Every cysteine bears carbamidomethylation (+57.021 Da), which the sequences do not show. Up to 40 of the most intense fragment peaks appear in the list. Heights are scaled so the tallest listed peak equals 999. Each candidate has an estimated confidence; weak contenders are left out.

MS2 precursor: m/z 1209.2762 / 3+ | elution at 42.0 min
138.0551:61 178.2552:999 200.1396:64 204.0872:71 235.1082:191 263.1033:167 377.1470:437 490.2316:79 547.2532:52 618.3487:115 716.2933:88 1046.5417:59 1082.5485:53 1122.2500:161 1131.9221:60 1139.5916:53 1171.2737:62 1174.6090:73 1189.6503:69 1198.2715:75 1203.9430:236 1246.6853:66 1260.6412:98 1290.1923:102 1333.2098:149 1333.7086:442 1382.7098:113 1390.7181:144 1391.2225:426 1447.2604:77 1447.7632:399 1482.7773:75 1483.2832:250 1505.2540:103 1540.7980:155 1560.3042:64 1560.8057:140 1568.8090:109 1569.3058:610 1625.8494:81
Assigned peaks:
y6 618.3487
y24++ 1333.2098
y25++ 1390.7181
y26++ 1447.2604
y27++ 1482.7773
y29++ 1568.8090
b2 263.1033
b3 377.1470
b4 490.2316
b5 547.2532
y29-NH3++ 1560.3042
b7-NH3 716.2933
a2 235.1082
y24++ isotope 1333.7086
y25++ isotope 1391.2225
y27++ isotope 1483.2832
y29-NH3++ isotope 1560.8057
Leading candidate: DFNLGDALDSSNSMQTIQKTTTRRIVDGKVVSE, probability 90%
Modified residues: none; Molecular formula: C151H253N45O56S; Calculated mass: 3624.8054 Da; Explained intensity: 44%; Bond coverage: 9 of 32; Neutral mass: 3624.807 Da; Order not shown by the fragments: D1-F2, S10-D27, G28-E33

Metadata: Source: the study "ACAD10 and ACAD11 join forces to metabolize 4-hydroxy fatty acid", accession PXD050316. Sample organism: Homo sapiens. The sample: material: cell lysate affinity pull-down; extract: anti-HA pull-down. Peptides were generated by digestion with Glu-C. The instrument in this experiment was Orbitrap Fusion Lumos; ions were fragmented by HCD.